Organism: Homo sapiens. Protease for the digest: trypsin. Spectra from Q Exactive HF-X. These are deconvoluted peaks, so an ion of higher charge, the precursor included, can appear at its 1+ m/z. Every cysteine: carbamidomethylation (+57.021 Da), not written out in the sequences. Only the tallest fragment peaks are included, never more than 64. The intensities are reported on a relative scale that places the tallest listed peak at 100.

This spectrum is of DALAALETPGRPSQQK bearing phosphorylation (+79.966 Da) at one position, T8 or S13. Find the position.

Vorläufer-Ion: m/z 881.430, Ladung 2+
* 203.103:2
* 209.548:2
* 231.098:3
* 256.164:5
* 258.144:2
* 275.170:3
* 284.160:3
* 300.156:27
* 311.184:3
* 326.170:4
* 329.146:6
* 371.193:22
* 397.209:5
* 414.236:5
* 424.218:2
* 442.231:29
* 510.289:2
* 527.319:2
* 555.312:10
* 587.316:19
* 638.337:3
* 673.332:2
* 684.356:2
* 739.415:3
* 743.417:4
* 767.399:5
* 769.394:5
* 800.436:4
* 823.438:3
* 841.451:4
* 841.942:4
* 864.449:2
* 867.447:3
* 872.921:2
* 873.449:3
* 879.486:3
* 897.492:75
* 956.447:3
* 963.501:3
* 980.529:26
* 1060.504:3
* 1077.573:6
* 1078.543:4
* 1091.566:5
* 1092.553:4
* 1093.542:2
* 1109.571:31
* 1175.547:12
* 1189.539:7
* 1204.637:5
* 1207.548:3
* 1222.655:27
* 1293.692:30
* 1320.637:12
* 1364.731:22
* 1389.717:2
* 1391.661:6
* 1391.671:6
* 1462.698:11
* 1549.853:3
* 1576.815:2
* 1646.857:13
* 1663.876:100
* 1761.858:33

T8 is the site: DALAALET[Phospho]PGRPSQQK. Evidence: y5 at 587.316, y8 at 897.492 and b11 at 1175.547. Fits T8. Does not fit S13.

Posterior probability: 99%
Peaks accounted for: 275.170 [y2], 587.316 [y5], 743.417 [y6], 800.436 [y7], 897.492 [y8], 1207.548 [y10], 1320.637 [y11], 1391.671 [y12], 1462.698 [y13], 300.156 [b3], 371.193 [b4], 442.231 [b5], 555.312 [b6], 684.356 [b7], 1175.547 [b11], 258.144 [y2-NH3], 879.486 [y8-H2O], 980.529 [y9-H3PO4], 1060.504 [y9-H2O], 1109.571 [y10-H3PO4], 1189.539 [y10-H2O], 1222.655 [y11-H3PO4], 1293.692 [y12-H3PO4], 1364.731 [y13-H3PO4], 739.415 [y14-H3PO4^2+], 424.218 [b5-H2O], 767.399 [b8-H3PO4], 864.449 [b9-H3PO4], 1077.573 [b11-H3PO4], 1389.717 [b14-H3PO4], 414.236 [a5], 527.319 [a6], 872.921 [precursor-NH3^2+], 1761.858 [precursor], 256.164 [internal ALA], 311.184 [internal PGR]